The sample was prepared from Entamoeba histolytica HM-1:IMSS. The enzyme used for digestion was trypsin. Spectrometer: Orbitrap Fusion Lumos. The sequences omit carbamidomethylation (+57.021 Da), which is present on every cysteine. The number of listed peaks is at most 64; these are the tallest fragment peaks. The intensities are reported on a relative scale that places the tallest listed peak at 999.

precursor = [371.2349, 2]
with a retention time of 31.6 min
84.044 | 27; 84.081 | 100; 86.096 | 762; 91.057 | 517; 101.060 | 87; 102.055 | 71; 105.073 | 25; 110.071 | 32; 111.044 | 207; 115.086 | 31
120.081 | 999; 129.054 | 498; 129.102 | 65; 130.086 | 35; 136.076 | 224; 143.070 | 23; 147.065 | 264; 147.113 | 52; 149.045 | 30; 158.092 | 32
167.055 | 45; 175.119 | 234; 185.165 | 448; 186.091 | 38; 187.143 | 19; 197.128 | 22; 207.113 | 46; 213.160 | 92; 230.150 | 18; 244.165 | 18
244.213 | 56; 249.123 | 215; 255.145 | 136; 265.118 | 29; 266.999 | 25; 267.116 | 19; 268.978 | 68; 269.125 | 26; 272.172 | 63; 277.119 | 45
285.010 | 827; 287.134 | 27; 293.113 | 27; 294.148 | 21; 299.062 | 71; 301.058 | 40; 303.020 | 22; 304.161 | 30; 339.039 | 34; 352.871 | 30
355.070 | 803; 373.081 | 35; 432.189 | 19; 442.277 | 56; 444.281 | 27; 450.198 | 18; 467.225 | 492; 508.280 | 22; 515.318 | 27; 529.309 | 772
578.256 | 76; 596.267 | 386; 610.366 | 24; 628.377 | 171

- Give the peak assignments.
  175.119 = y1+, 272.172 = y2+, 442.277 = y4+, 529.309 = y5+, 628.377 = y6+, 213.160 = b2+, 158.092 = y1-NH3+, 255.145 = y2-NH3+, 610.366 = y6-H2O+, 185.165 = a2+, 86.096 = imm(L/I)

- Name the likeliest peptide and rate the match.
  IVSAVPR 0.95

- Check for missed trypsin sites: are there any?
  No missed sites.